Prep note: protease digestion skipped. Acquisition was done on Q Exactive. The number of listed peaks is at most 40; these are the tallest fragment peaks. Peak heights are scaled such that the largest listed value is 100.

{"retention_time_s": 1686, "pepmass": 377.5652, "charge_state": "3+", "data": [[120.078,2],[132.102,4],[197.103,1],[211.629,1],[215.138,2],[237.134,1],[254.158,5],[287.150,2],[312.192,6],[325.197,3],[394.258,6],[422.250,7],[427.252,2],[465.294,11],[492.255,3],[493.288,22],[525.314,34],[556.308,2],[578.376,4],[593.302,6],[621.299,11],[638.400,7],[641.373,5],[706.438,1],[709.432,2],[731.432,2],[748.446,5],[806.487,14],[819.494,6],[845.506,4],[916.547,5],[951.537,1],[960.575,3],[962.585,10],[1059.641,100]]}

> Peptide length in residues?
It contains 11 residues.

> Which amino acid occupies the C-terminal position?
Valine (V).

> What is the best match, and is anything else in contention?
1. APRPALGRPPV - very strong, 99%

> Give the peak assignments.
b(4)++ (211.629), y(2) (215.138), PR internal (254.158), y(3) (312.192), b(3) (325.197), a(4) (394.258), b(4) (422.250), a(5) (465.294), b(5) (493.288), y(5) (525.314), y(6) (638.400), y(7) (709.432), y(8) (806.487), b(8) (819.494), b(9) (916.547), y(9) (962.585), y(10) (1059.641)